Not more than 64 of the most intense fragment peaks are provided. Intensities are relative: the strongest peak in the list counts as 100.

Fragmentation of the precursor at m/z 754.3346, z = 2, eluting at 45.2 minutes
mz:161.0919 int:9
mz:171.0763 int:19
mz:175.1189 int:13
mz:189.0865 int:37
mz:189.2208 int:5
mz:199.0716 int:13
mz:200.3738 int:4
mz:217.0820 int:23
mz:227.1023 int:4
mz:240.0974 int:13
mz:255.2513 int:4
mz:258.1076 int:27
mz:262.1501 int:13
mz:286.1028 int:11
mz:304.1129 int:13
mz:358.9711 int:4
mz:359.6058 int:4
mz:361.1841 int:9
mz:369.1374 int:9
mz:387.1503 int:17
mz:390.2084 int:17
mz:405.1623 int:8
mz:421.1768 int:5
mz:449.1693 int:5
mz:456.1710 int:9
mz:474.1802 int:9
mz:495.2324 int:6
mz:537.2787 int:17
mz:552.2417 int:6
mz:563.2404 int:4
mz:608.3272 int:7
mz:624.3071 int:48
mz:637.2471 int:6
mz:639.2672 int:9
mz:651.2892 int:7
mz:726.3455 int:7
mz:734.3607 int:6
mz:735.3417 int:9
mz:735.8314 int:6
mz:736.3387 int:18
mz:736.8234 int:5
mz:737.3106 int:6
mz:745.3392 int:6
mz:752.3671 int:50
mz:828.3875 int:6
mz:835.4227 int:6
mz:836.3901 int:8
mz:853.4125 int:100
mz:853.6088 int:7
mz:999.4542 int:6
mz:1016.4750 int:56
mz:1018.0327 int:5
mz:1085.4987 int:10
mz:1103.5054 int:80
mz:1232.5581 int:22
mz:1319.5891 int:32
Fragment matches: 175.1189 is y(1) | 262.1501 is y(2) | 390.2084 is y(3) | 537.2787 is y(4) | 624.3071 is y(5) | 752.3671 is y(6) | 853.4125 is y(7) | 1016.4750 is y(8) | 1103.5054 is y(9) | 1232.5581 is y(10) | 1319.5891 is y(11) | 189.0865 is b(2) | 405.1623 is b(4) | 734.3607 is y(6)-H2O | 735.3417 is y(6)-NH3 | 836.3901 is y(7)-NH3 | 999.4542 is y(8)-NH3 | 1085.4987 is y(9)-H2O | 651.2892 is y(11)-H2O²⁺ | 171.0763 is b(2)-H2O | 258.1076 is b(3)-H2O | 387.1503 is b(4)-H2O | 474.1802 is b(5)-H2O | 637.2471 is b(6)-H2O | 161.0919 is a(2) | 745.3392 is precursor-H2O²⁺ | 199.0716 is internal SE-H2O | 217.0820 is internal SE | 286.1028 is internal SES-H2O | 304.1129 is internal SES
Sequence: STSESYTQSFQSR
Assignment confidence: near certain, 99%
PTMs: none | Theoretical neutral mass: 1506.6587 Da | Mass error: -2.7 ppm | Share of listed intensity explained: 80% | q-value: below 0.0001

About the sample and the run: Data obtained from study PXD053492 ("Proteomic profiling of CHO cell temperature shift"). Biological source: Cricetulus griseus. Sample details: strain: CHO-K1 (monoclonal antibody producing); material: cells; medium: SFM-II; treatment: temperature shift to 31 °C. For digestion, trypsin was used. Recorded with HCD fragmentation (instrument: Orbitrap Eclipse).